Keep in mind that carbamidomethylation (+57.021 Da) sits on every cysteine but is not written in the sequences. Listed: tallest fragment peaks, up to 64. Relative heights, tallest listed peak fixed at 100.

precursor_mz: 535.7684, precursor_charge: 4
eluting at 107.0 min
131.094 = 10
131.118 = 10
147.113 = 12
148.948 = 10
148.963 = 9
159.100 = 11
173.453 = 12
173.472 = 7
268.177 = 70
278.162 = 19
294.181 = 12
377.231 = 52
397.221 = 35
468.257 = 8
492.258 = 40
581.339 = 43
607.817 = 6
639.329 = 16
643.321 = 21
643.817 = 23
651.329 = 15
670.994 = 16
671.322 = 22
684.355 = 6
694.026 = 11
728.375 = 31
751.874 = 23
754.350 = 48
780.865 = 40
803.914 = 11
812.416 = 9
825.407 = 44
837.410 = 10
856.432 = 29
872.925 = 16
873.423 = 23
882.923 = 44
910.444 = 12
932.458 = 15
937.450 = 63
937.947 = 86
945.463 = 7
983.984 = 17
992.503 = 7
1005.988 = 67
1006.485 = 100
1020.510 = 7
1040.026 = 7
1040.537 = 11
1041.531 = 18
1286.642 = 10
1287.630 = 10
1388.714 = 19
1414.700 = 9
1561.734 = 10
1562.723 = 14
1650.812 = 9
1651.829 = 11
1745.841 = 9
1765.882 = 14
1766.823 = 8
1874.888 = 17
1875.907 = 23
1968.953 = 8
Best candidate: IHEAIM[Oxidation]QSPPIHDFDVFK, 99%
Elemental formula: C98H146N24O28S; Precursor mass error: -0.7 ppm; Backbone bonds with an ion: 13 of 17; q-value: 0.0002; Protein: Damage-control phosphatase ARMT1 (Armt1, A6H630); Protein positions: 124-141
Interpreted peaks:
ion	m/z
y1	147.113
y2	294.181
y8	1020.510
z1	131.094
z2	278.162
z3	377.231
z4	492.258
z5	639.329
z6	754.350
z11++	643.321
z13++	780.865
z14++	837.410
z15++	872.925
z16++	937.450
c1	131.118
c2	268.177
c3	397.221
c4	468.257
c5	581.339
c6	728.375
c7	856.432
c13++	751.874
c14++	825.407
c15++	882.923
c16++	932.458
c17++	1005.988
c17+++	670.994
z11+H	1286.642
z12+H	1414.700
z13+H	1561.734
z16+H	1874.888
z11++ M+1	643.817
c17+++ M+1	671.322
z15++ M+1	873.423
z16++ M+1	937.947
c17++ M+1	1006.485
z16+H M+1	1875.907

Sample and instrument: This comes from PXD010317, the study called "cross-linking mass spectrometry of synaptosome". Source organism: Mus musculus. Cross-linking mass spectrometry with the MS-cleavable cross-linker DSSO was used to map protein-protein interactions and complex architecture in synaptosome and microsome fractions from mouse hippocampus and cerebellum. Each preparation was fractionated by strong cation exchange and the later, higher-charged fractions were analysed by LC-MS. Sample details: run type: fraction series; strain: C57BL/6; material: hippocampus; extract: synaptosome fraction; treatment: DSSO cross-linking; fraction: SCX fraction 18. The proteins were cleaved with trypsin. These are ETD spectra acquired on LTQ Orbitrap Elite.